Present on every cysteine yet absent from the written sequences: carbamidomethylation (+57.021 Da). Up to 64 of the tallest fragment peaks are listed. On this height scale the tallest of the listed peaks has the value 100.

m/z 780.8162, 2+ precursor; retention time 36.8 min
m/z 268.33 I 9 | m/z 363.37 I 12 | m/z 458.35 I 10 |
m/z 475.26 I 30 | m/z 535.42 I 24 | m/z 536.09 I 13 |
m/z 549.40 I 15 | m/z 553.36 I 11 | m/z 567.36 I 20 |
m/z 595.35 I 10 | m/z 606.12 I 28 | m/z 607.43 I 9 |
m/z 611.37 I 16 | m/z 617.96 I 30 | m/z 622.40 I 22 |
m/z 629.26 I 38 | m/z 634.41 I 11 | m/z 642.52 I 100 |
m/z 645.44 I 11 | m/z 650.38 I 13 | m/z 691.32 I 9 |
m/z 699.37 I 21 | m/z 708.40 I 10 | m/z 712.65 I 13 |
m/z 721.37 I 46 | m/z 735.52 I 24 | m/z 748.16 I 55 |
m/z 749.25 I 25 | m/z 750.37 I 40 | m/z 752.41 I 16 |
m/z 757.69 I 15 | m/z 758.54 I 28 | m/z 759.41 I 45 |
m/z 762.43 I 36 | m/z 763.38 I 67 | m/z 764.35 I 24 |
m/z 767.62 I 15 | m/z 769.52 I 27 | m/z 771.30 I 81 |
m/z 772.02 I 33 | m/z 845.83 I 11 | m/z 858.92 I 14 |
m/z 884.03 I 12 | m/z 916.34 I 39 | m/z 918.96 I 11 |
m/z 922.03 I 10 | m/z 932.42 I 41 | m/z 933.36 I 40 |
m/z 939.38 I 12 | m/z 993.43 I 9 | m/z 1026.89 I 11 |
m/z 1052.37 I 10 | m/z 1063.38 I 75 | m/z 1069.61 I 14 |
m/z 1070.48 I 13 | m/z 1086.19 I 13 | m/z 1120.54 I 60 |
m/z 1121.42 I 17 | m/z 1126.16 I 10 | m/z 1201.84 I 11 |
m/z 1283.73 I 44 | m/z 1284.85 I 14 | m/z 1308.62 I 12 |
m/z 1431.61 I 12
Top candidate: YNYGMFYM[Oxidation]GNER
Posterior probability: 0.95
Modifications: oxidation on M8 | Formula: C69H93N17O21S2 | Theoretical neutral mass: 1559.6173 Da | Precursor mass error: +0.3 ppm | Intensity explained: 32% | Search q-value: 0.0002 | Measured neutral mass: 1559.618 Da
Peak identities: 475.26 (y4+); 622.40 (y5+); 629.26 (b5+); 642.52 (y10++); 699.37 (y11++); 772.02 (prec-H2O++); 932.42 (y7+); 939.38 (b7+); 1063.38 (y8+); 1120.54 (y9+); 1121.42 (y9+ 13C); 1283.73 (y10+); 1284.85 (y10+ 13C)

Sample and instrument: This sample is of Verticillium longisporum origin. Sample conditions: strain: Vl43; material: culture supernatant (exoproteome); medium: simulated xylem medium; time: 4 days in test medium after 4 days pre-culture. The peptides result from digestion with trypsin. Instrument: LTQ Orbitrap Velos; fragmentation: CID. Fragments were measured at unit resolution, so match them within 0.5 m/z.